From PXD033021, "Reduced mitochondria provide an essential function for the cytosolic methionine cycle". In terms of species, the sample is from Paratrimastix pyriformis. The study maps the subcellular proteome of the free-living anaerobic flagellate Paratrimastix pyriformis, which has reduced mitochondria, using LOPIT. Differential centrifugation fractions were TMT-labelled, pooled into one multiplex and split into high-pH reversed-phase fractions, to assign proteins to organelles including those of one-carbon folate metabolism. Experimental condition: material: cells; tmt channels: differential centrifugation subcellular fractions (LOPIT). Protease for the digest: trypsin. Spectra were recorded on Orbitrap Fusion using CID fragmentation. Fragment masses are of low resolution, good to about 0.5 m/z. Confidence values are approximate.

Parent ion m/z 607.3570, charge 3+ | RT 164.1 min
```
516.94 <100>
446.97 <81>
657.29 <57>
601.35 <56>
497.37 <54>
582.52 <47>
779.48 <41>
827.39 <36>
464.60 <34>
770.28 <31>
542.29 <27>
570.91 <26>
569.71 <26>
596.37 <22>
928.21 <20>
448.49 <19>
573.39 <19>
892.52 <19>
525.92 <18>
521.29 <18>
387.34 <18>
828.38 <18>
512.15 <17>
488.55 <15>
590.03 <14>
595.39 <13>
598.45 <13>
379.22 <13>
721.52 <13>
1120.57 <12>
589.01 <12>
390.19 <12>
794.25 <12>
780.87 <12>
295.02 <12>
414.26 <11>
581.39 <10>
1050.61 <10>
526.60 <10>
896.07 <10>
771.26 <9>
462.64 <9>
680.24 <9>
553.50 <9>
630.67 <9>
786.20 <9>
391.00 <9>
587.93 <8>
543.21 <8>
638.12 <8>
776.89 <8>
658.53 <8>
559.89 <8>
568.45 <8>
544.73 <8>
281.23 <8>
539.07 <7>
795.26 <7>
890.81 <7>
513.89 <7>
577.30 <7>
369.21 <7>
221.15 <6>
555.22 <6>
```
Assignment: [TMT6plex]-LLLPLLTGIDYM[Oxidation]GR, 99%
Mods: a TMT 6/10/11-plex tag on the N-terminus and oxidation on M12 | Elemental formula: C81[13C]4H143N18[15N]O22S | Calculated monoisotopic mass: 1819.0480 Da | Precursor mass error: +0.6 ppm | Explained intensity: 63% | Cleavages seen: 7 of 13 | Source protein: CUE domain-containing protein (PAPYR_6616, A0ABQ8UIP9) | Species: Paratrimastix pyriformis | Residues whose order the peaks leave open: L1-L5, M12-R14
Interpreted peaks:
379.22: y3
414.26: y7^2+
446.97: b6^2+
464.60: y8^2+
488.55: b7-18^2+
497.37: b7^2+
516.94: b8-18^2+
521.29: y9^2+
525.92: b8^2+
542.29: y4
543.21: y4 M+1
573.39: b9-18^2+
582.52: b9^2+
601.35: parent-18^3+
657.29: y5
721.52: b11^2+
770.28: y6
771.26: y6 M+1
779.48: b5
827.39: y7
828.38: y7 M+1
892.52: b6
928.21: y8
1050.61: b8